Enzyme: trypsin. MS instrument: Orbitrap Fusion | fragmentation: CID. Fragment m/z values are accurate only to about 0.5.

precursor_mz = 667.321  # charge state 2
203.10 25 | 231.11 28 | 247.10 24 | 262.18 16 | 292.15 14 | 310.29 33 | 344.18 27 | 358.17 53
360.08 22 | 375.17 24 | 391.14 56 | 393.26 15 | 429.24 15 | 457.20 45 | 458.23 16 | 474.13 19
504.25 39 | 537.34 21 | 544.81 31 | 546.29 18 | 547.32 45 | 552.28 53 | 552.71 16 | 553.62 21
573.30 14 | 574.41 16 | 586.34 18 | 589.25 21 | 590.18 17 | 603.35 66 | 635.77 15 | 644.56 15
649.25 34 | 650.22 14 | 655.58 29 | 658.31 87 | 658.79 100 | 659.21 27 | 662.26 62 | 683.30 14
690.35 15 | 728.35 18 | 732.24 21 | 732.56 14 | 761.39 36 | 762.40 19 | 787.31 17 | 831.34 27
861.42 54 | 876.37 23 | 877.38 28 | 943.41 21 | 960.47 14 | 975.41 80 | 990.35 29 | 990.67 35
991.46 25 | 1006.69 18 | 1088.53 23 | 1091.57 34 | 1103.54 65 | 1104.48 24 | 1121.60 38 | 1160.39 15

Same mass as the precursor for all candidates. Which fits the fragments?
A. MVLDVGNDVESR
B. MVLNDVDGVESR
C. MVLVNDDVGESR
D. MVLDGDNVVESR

Select B (MVLNDVDGVESR).

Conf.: 0.99
Fragment assignments:
y2 262.18
y3 391.14
y5 547.32
y6 662.26
y7 761.39
y8 876.37
y9 990.35
y10 1103.54
y10^2 552.28
b2 231.11
b3 344.18
b4 458.23
b5 573.30
b7 787.31
b9 943.41
a2 203.10
prec-H2O^2 658.79
y7 iso1 762.40
y10 iso1 1104.48